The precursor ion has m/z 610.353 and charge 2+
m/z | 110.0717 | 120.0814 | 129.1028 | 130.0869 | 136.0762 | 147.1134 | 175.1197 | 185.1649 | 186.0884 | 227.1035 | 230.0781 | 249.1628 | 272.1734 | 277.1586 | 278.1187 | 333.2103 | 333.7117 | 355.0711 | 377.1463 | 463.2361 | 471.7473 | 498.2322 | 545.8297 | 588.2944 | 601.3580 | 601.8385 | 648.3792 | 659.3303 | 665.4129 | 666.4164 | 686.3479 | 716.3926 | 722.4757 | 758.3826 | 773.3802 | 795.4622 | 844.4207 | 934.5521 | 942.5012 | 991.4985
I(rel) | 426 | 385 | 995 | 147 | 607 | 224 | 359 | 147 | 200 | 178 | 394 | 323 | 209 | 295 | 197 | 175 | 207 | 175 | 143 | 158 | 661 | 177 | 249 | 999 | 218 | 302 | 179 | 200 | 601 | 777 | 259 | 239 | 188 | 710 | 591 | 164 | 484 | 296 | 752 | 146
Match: ERPDLLAHLR
Certainty: high, 90%
Mods: none
Monoisotopic mass: 1218.6833 Da
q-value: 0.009
Protein: DNA 3'-5' helicase (DVU_0156, Q72FQ7)
Protein's organism: Nitratidesulfovibrio vulgaris
Ions assigned:
Imm-H 110.0717
y1 175.1197
p-NH3^2 601.8385
y8 934.5521
y9^2 545.8297
y6 722.4757
b4 498.2322

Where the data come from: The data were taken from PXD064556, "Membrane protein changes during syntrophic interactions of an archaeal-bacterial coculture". The study covers Nitratidesulfovibrio vulgaris str. Hildenborough and Methanococcus maripaludis S2. Sample details: material: whole cells; medium: CCMA medium, anaerobic, 37 °C; time: stationary phase. Enzyme: trypsin. The peptide ions were fragmented by HCD; the mass spectrometer was Orbitrap Exploris 480.